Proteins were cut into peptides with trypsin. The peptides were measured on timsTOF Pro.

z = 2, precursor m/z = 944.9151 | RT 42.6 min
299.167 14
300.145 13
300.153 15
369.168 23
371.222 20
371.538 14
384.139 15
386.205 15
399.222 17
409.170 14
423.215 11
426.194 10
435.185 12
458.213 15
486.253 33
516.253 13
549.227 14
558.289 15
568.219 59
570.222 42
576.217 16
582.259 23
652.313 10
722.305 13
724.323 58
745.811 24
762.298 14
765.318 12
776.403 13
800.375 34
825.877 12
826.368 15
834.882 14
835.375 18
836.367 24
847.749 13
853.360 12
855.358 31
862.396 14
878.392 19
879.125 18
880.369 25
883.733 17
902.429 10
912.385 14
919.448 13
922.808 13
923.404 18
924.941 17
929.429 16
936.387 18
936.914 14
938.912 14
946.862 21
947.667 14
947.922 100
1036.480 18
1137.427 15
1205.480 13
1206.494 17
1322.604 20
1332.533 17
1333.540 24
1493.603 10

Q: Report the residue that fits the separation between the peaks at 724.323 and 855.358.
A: The gap equals 131.035 and corresponds to methionine (M), which has a residue mass of 131.040.

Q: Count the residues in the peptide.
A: It contains 17 residues.

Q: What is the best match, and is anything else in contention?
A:
- LADVSAQDFSMRPSYSD (prob. 0.99)

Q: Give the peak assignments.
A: 300.153 is b3, 384.139 is y3, 399.222 is b4, 435.185 is int PSYS, 486.253 is b5, 568.219 is y5, 652.313 is b12-18(2+), 724.323 is y6, 745.811 is y13(2+), 800.375 is b8, 825.877 is b15-18(2+), 826.368 is b15-17(2+), 834.882 is b15(2+), 855.358 is y7, 878.392 is b16(2+), 929.429 is b9-18, 936.387 is precursor-17(2+), 1332.533 is y11, 1333.540 is y11+i

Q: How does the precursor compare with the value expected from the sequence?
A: The m/z should be 944.9227 in theory, so the error is -8.1 ppm.

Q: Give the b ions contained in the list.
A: b3, b4, b5, b8, b15 and b16.